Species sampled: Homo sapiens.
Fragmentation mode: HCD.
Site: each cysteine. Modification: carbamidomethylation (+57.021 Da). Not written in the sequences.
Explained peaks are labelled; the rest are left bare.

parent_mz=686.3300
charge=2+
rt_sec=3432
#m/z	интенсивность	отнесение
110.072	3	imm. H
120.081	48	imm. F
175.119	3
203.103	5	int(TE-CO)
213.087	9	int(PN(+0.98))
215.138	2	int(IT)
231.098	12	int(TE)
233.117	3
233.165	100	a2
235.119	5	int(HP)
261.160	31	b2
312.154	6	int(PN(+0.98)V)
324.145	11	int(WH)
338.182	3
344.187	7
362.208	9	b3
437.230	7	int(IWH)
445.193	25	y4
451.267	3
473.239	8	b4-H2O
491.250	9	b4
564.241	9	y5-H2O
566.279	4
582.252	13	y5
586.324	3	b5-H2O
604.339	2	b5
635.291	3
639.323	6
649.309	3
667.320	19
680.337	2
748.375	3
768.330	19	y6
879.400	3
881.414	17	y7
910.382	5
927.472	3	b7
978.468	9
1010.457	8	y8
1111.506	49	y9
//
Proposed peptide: FITEIWHPN(+0.98)VD - secure
Chemical formula: C65H90N14O19 | Explained intensity: 85% | Bonds covered: 6 of 10 | From protein: Ubiquitin-conjugating enzyme E2 G1 (UBE2G1, P62253) | Protein positions: 74-84 | Observed mass: 1370.645 Da